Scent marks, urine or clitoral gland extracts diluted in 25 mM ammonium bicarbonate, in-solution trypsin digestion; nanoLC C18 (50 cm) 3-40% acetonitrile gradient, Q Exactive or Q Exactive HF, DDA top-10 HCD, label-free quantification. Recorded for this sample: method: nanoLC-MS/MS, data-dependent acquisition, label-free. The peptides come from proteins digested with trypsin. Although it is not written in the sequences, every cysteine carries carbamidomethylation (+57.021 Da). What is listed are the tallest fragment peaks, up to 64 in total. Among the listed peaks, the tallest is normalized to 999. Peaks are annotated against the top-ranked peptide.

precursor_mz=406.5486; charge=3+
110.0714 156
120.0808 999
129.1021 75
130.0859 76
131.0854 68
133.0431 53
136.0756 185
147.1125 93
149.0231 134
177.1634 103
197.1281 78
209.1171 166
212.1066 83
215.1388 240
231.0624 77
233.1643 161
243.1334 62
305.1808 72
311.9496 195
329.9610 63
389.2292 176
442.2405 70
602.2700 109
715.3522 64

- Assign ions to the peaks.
  120.08: immonium F
215.14: internal LE-CO
233.16: a2
110.07: immonium H
602.27: y5
147.11: y1
130.09: y1-NH3
129.10: y1-H2O
305.18: y3
442.24: y4
715.35: y6
243.13: internal LE
133.04: immonium C(cam)

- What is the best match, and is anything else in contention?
  1. FLELLCHSAK [99%]